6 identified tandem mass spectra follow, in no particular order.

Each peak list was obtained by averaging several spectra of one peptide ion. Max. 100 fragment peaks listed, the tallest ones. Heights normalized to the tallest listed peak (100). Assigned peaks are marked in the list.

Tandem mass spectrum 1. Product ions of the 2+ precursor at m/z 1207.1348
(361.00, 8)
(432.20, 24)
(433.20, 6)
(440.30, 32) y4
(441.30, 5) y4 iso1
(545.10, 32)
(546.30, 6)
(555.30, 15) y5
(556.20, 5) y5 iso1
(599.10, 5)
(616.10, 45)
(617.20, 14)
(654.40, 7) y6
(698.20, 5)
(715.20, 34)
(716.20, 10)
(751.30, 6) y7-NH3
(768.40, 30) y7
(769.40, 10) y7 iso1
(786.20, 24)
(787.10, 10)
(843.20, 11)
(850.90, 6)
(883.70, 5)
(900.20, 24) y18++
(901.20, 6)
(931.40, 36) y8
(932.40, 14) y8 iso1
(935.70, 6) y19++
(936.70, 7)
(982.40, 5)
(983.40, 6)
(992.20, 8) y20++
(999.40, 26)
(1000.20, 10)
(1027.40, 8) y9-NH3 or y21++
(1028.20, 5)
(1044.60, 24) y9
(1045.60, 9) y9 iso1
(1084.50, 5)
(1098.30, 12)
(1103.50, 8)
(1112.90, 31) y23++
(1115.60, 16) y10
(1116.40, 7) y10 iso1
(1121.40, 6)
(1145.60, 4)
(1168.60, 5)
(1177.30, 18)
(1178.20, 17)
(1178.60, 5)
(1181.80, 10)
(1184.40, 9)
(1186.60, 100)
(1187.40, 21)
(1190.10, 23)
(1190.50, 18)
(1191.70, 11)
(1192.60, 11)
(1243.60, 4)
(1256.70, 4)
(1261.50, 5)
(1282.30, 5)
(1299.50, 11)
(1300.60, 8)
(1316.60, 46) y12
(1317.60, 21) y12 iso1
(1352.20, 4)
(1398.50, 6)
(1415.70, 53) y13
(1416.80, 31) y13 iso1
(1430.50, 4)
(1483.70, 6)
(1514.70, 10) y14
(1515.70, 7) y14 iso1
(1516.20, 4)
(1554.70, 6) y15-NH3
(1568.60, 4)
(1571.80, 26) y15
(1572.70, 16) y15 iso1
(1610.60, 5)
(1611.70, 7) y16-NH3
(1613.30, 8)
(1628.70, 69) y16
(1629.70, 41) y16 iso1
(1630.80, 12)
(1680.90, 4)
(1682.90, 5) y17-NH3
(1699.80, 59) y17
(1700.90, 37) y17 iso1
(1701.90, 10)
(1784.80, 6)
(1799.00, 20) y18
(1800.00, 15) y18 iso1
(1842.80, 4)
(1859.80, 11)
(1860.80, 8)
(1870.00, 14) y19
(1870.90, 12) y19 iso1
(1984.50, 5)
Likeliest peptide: (+42.01)-FGLALAVAGGVVNSALYNVDAGHR
Confidence in the match: confident
Other possibilities: nothing close
Species: Rattus norvegicus

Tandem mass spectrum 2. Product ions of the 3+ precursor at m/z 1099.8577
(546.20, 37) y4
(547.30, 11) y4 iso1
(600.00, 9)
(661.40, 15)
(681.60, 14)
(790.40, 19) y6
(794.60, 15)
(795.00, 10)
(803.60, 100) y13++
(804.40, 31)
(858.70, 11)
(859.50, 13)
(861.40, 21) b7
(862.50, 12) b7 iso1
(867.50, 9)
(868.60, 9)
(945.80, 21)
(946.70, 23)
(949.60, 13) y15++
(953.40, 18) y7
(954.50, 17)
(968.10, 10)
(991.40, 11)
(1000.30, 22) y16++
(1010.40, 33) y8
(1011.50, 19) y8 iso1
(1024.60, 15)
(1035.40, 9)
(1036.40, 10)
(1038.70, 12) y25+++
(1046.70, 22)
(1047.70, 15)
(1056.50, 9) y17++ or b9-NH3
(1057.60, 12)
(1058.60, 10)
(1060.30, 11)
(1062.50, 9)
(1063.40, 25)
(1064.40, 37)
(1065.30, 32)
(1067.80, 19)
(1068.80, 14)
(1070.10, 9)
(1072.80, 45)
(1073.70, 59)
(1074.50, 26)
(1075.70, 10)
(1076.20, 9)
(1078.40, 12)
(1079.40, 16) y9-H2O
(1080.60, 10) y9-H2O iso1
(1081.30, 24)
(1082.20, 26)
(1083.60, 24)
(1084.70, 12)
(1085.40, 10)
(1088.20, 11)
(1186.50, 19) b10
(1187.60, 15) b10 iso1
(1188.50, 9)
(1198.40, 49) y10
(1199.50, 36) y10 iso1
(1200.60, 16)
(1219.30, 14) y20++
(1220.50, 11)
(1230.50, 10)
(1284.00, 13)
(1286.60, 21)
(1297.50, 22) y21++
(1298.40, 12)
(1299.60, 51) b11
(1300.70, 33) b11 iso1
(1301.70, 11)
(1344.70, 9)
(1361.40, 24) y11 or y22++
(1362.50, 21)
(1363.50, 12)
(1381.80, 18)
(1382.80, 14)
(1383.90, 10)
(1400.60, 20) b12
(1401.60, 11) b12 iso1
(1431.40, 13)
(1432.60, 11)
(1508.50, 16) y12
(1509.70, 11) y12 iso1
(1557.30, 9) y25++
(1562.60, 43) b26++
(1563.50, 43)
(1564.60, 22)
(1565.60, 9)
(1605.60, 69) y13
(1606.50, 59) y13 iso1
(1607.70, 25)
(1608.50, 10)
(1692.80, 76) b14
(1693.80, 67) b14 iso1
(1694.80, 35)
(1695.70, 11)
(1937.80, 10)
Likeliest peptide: AIYDIERPDLITYEPFYTSGYEDKQDR
Confidence in the match: confident
Other possibilities: nothing close

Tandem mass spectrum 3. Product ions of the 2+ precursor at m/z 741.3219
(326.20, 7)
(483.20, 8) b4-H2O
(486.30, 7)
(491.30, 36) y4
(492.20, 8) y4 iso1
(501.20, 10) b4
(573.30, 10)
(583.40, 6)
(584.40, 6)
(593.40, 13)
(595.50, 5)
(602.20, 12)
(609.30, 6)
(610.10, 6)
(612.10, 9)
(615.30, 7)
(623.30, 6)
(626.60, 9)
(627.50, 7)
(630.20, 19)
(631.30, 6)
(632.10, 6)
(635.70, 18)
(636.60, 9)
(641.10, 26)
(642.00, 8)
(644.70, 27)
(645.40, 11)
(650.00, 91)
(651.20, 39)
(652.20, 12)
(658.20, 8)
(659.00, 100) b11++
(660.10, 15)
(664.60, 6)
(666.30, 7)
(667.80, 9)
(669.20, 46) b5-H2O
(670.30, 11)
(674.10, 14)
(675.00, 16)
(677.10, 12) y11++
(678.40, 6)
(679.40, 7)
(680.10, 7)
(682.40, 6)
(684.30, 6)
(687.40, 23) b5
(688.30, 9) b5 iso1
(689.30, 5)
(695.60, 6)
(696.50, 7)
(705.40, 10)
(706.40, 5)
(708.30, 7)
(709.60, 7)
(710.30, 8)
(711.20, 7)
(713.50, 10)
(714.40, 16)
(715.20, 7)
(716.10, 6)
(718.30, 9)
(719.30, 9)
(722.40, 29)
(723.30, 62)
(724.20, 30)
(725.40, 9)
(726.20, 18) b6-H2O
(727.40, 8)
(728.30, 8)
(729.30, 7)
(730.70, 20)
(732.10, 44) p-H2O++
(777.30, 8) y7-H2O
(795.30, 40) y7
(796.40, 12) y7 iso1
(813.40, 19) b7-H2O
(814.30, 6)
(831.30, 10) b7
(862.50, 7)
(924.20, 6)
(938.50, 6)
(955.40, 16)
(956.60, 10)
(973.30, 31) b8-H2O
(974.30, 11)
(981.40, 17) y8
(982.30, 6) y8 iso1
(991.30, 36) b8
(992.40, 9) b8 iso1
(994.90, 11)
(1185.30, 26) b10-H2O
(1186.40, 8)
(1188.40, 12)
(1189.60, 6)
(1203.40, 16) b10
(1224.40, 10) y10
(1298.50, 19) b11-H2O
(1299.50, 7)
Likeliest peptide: EKQDWGSC(+57.02)PDIF
Confidence in the match: confident
Other possibilities: nothing close

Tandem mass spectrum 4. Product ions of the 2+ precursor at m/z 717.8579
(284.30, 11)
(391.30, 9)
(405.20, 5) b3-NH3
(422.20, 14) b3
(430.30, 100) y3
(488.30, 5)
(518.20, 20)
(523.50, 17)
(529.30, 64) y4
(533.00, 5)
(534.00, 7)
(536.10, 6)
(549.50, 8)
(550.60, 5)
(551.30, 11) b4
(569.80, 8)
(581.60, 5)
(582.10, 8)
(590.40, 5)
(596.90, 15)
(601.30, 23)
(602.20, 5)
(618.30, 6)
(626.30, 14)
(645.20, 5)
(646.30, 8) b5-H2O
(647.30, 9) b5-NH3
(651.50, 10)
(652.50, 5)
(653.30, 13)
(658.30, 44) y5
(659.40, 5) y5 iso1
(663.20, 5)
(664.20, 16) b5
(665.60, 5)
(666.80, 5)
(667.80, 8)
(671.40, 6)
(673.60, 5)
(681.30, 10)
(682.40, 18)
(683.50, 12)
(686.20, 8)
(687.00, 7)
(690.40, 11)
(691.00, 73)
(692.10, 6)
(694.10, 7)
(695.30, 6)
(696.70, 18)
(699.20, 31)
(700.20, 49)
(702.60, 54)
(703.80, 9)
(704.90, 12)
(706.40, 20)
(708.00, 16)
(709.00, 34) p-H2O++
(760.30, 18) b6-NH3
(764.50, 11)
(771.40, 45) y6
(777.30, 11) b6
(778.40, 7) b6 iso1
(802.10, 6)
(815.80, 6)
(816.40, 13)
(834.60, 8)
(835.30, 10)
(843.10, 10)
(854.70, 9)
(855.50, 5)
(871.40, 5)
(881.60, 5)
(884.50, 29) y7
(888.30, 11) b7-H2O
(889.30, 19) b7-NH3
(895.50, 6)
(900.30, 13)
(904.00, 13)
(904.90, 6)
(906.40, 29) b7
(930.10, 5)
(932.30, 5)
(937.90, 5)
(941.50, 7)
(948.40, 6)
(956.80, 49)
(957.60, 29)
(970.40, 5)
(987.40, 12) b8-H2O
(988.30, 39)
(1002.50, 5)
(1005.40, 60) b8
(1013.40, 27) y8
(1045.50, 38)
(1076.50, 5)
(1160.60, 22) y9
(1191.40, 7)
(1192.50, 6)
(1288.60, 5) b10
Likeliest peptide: C(+57.02)NFELLEVPWK
Confidence in the match: confident
Other possibilities: nothing close

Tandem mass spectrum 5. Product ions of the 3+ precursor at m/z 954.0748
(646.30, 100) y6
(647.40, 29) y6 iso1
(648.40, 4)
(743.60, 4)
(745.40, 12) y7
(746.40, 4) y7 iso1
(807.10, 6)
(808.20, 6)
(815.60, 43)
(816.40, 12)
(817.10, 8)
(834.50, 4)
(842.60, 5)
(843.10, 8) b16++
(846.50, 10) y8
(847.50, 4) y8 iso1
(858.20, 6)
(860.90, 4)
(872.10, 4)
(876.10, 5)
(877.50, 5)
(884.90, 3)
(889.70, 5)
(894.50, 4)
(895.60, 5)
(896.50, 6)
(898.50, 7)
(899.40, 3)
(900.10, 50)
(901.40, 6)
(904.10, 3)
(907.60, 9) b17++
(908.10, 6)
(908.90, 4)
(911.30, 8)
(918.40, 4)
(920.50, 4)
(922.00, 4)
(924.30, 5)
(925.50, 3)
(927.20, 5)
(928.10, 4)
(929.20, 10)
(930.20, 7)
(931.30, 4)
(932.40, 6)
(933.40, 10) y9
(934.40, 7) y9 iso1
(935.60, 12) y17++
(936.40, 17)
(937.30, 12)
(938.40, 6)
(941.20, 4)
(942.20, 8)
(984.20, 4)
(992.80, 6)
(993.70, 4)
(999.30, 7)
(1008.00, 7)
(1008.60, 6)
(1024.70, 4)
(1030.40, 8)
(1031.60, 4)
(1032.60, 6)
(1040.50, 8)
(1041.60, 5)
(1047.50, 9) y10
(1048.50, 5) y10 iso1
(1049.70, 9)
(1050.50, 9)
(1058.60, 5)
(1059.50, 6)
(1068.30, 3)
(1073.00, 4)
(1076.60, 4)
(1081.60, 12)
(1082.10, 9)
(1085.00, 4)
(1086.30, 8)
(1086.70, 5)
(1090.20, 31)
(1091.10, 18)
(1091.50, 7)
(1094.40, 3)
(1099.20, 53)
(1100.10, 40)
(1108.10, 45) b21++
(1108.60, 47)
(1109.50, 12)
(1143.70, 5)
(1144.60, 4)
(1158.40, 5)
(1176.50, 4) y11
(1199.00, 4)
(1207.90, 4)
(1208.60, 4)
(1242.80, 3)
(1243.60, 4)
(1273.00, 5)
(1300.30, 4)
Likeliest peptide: DDSGAEDSVDTHQQQAENSTVPTADSR
Confidence in the match: confident
Other possibilities: nothing close

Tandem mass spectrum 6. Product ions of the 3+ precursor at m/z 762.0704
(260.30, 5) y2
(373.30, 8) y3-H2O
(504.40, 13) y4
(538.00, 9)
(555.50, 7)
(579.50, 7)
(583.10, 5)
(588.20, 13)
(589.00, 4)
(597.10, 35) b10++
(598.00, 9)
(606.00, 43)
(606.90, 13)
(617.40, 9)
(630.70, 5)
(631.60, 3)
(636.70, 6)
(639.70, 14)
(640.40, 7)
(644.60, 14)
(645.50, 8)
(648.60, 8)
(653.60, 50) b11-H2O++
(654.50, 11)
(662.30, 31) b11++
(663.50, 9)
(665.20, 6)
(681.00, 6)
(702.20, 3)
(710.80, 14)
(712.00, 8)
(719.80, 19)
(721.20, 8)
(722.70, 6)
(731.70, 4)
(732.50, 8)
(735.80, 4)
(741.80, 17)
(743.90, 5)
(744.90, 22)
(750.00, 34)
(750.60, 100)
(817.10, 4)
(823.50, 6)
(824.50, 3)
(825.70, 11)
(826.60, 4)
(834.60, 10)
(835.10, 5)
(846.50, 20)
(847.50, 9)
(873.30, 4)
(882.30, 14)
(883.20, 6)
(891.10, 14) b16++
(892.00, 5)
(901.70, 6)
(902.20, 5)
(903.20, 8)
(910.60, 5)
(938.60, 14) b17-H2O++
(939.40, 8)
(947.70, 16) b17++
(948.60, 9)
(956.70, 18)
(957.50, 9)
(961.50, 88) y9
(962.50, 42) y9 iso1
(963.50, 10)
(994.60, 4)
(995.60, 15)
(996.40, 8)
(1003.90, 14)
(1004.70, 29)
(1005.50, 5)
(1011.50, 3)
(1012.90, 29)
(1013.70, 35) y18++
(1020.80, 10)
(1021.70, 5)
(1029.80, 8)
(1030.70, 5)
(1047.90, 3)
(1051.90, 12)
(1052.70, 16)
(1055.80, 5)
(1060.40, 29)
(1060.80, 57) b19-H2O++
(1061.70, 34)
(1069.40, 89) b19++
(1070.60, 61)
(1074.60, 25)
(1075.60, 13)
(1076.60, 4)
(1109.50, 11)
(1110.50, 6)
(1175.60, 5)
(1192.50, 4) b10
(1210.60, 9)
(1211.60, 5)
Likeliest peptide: EEVIDFSKPFMSLGISIMIK
Confidence in the match: fairly confident
Other possibilities: nothing close

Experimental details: The sample is from Rattus norvegicus. The fragments were produced by CID. Fragments were measured at unit resolution, so match them within 0.5 m/z.